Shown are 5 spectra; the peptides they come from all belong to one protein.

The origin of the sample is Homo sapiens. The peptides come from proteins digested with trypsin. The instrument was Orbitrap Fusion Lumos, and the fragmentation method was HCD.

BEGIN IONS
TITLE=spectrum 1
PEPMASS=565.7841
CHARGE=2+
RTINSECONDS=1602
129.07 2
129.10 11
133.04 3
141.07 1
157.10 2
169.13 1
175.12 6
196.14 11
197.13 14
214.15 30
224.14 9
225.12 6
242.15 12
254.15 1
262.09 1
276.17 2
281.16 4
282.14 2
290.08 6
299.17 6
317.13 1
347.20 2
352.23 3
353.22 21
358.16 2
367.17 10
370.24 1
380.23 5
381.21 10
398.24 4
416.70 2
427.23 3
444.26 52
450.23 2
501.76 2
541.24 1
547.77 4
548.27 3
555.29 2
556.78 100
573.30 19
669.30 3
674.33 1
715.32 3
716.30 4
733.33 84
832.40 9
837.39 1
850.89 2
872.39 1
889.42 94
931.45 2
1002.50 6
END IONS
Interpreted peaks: {"175.12": "y(1)+ +R", "276.17": "y(2)+ +T", "347.20": "y(3)+ +A", "444.26": "y(4)+ +P", "573.30": "y(5)+ +E", "733.33": "y(6)+ +C[+57.0215]", "367.17": "y(6)++", "832.40": "y(7)+ +V", "416.70": "y(7)++", "889.42": "y(8)+ +G", "1002.50": "y(9)+ +L", "501.76": "y(9)++", "242.15": "b(2)+ +QL", "299.17": "b(3)+ +G", "398.24": "b(4)+ +V", "427.23": "y(4)-NH3+", "555.29": "y(5)-H2O+", "715.32": "y(6)-H2O+", "716.30": "y(6)-NH3+", "358.16": "y(6)-H2O++", "872.39": "y(8)-NH3+", "224.14": "b(2)-H2O+", "225.12": "b(2)-NH3+", "281.16": "b(3)-H2O+", "282.14": "b(3)-NH3+", "380.23": "b(4)-H2O+", "381.21": "b(4)-NH3+", "541.24": "b(5)-NH3+", "669.30": "b(6)-H2O+", "837.39": "b(8)-H2O+", "214.15": "a(2)+", "370.24": "a(4)+", "556.78": "precursor-H2O++", "129.10": "internal GV-CO", "157.10": "internal GV", "262.09": "internal C[+57.0215]E-CO", "290.08": "internal C[+57.0215]E", "317.13": "internal GVC[+57.0215]", "133.04": "imm. C(cam)"}
Candidate: QLGVC[+57.0215]EPATR
Conf.: confident, 99%
Lower-ranked matches: none in contention

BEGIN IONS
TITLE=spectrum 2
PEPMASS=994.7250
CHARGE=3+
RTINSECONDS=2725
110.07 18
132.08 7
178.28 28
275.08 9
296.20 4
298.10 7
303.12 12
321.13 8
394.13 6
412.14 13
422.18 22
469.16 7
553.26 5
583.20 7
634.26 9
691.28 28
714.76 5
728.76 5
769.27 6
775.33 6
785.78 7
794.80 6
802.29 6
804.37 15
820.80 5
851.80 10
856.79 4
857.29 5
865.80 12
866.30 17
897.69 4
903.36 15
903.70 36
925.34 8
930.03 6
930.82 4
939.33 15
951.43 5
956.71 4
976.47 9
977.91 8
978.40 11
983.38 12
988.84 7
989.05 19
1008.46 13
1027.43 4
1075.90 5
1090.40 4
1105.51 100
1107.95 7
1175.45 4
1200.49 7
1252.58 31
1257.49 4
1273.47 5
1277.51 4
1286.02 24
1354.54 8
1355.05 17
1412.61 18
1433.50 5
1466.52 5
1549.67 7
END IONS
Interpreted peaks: {"422.18": "y(3)+ +C[+57.0215]SR", "634.26": "y(5)+ +PD", "691.28": "y(6)+ +G", "804.37": "y(7)+ +L", "951.43": "y(8)+ +F", "1008.46": "y(9)+ +G", "1105.51": "y(10)+ +P", "553.26": "y(10)++", "1252.58": "y(11)+ +F", "1412.61": "y(12)+ +C[+57.0215]", "1549.67": "y(13)+ +H", "775.33": "y(13)++", "977.91": "y(17)++", "1027.43": "y(18)++ +V", "1200.49": "y(21)++ +GEC[+57.0215]", "1286.02": "y(23)++ +GN", "1354.54": "y(24)++ +H", "903.36": "y(24)+++", "956.71": "y(25)+++ +C[+57.0215]", "275.08": "b(2)+ +NC[+57.0215]", "412.14": "b(3)+ +H", "469.16": "b(4)+ +G", "583.20": "b(5)+ +N", "769.27": "b(7)+ +GE", "1273.47": "b(12)+", "1433.50": "b(13)+ +C[+57.0215]", "785.78": "b(14)++ +H", "865.80": "b(15)++ +C[+57.0215]", "939.33": "b(16)++ +F", "1277.51": "y(23)-NH3++", "394.13": "b(3)-H2O+", "856.79": "b(15)-H2O++", "857.29": "b(15)-NH3++", "930.82": "b(16)-NH3++", "989.05": "precursor-NH3+++", "298.10": "internal C[+57.0215]H", "110.07": "imm. H", "866.30": "b(15)++ 13C", "903.70": "y(24)+++ 13C", "978.40": "y(17)++ 13C", "1355.05": "y(24)++ 13C"}
Candidate: NC[+57.0215]HGNGEC[+57.0215]VSGTC[+57.0215]HC[+57.0215]FPGFLGPDC[+57.0215]SR
Conf.: confident, 99%
Lower-ranked matches: none in contention

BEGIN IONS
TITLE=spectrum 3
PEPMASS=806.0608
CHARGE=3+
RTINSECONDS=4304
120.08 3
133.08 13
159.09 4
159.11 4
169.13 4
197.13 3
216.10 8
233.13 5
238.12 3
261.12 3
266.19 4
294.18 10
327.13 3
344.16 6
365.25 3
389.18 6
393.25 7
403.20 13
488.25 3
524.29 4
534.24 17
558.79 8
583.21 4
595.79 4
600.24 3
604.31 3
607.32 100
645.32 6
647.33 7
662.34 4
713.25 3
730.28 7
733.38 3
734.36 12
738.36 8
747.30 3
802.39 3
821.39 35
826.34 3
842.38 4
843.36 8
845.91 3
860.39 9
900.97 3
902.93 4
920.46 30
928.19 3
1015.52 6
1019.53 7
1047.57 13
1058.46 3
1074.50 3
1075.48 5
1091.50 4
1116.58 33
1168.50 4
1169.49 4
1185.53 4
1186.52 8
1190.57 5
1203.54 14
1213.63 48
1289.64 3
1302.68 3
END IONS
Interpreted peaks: {"403.20": "y(4)+", "534.24": "y(5)+ +M", "647.33": "y(6)+ +I", "734.36": "y(7)+ +S", "821.39": "y(8)+ +S", "920.46": "y(9)+ +V", "1019.53": "y(10)+ +V", "1116.58": "y(11)+ +P", "558.79": "y(11)++", "1213.63": "y(12)+ +P", "607.32": "y(12)++", "600.24": "b(6)+", "747.30": "b(7)+ +F", "860.39": "b(8)+ +I", "1075.48": "b(10)+ +SQ", "1203.54": "b(11)+ +Q", "662.34": "y(13)-H2O++", "583.21": "b(6)-NH3+", "730.28": "b(7)-NH3+", "842.38": "b(8)-H2O+", "843.36": "b(8)-NH3+", "1058.46": "b(10)-NH3+", "1185.53": "b(11)-H2O+", "1186.52": "b(11)-NH3+", "169.13": "internal PV-CO", "197.13": "internal PV", "216.10": "internal SQ", "294.18": "internal PPV", "344.16": "internal SQQ", "393.25": "internal PPVV", "120.08": "imm. F"}
Candidate: GNGENQFISQQPPVVSSIMGNGR
Conf.: confident, 99%
Lower-ranked matches: none in contention

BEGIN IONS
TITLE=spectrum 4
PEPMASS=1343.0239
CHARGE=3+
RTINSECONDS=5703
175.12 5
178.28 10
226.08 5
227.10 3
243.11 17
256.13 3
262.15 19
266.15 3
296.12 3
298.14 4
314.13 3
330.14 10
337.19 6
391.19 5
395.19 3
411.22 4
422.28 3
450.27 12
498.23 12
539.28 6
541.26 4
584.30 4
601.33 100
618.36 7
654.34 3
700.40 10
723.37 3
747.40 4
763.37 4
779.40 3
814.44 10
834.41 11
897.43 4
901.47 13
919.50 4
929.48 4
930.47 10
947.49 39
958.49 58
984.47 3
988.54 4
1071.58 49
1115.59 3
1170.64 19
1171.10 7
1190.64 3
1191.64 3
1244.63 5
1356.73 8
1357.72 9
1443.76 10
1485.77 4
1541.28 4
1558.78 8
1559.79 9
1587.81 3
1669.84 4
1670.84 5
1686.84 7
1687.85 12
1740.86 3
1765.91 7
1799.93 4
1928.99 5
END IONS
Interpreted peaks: {"175.12": "y(1)+ +R", "262.15": "y(2)+ +S", "391.19": "y(3)+ +E", "601.33": "y(5)+ +PL", "700.40": "y(6)+ +V", "814.44": "y(7)+ +N", "901.47": "y(8)+ +S", "958.49": "y(9)+ +G", "1071.58": "y(10)+ +L", "1170.64": "y(11)+ +V", "1356.73": "y(12)+ +W", "1443.76": "y(13)+ +S", "1558.78": "y(14)+ +D", "1686.84": "y(15)+ +Q", "1799.93": "y(16)+ +L", "243.11": "b(2)+ +NQ", "330.14": "b(3)+ +S", "498.23": "b(5)+ +PA", "763.37": "b(8)+ +PPA", "834.41": "b(9)+ +A", "947.49": "b(10)+ +L", "1115.59": "b(12)+ +PA", "1244.63": "b(13)+ +E", "1357.72": "b(14)+ +L", "1485.77": "b(15)+ +Q", "1687.85": "b(17)+ +TT", "584.30": "y(5)-NH3+", "226.08": "b(2)-NH3+", "929.48": "b(10)-H2O+", "930.47": "b(10)-NH3+", "1669.84": "b(17)-H2O+", "1670.84": "b(17)-NH3+", "919.50": "a(10)+", "227.10": "internal PE", "256.13": "internal SPA", "266.15": "internal PAP", "296.12": "internal PES-H2O", "298.14": "internal PAE", "314.13": "internal PES", "337.19": "internal APPA", "411.22": "internal LPAE", "450.27": "internal PPAAL", "539.28": "internal PAELQ", "541.26": "internal PESVQ", "654.34": "internal PESVQL", "1559.79": "y(14)+ 13C"}
Candidate: NQSPAPPAALPAELQTTPESVQLQDSWVLGSNVPLESR
Conf.: confident, 99%
Lower-ranked matches: none in contention

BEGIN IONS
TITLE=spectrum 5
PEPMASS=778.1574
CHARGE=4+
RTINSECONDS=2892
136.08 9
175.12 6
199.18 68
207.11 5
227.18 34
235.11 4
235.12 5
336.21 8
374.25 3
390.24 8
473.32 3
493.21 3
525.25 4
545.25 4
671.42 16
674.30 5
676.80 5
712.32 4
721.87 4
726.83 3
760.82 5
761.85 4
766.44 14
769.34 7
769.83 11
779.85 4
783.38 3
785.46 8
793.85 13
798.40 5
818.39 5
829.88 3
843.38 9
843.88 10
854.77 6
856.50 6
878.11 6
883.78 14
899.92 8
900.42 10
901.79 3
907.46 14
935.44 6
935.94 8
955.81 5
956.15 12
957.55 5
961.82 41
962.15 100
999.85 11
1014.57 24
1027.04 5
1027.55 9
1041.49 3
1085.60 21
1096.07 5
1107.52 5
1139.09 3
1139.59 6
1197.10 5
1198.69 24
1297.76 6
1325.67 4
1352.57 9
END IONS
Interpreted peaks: {"175.12": "y(1)+ +R", "374.25": "y(3)+ +AK", "473.32": "y(4)+ +V", "671.42": "y(6)+ +PT", "336.21": "y(6)++", "785.46": "y(7)+ +N", "856.50": "y(8)+ +A", "957.55": "y(9)+ +T", "1014.57": "y(10)+ +G", "1085.60": "y(11)+ +A", "1198.69": "y(12)+ +L", "1297.76": "y(13)+ +V", "766.44": "y(15)++ +PH", "1027.04": "y(19)++", "1139.09": "y(21)++ +SH", "854.77": "y(24)+++ +GLD", "883.78": "y(25)+++ +S", "907.46": "y(26)+++ +A", "961.82": "y(27)+++ +Y", "227.18": "b(2)+ +II", "390.24": "b(3)+ +Y", "829.88": "b(15)-NH3++", "199.18": "a(2)+", "207.11": "internal YA-CO", "235.11": "internal YA", "235.12": "internal PH", "136.08": "imm. Y", "962.15": "y(27)+++ 13C", "1027.55": "y(19)++ 13C", "1139.59": "y(21)++ 13C"}
Candidate: IIYASGLDSHYQTEPHVLAGTANPTVAKR
Conf.: confident, 99%
Lower-ranked matches: none in contention

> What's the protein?
Teneurin-3 (TENM3, Q9P273).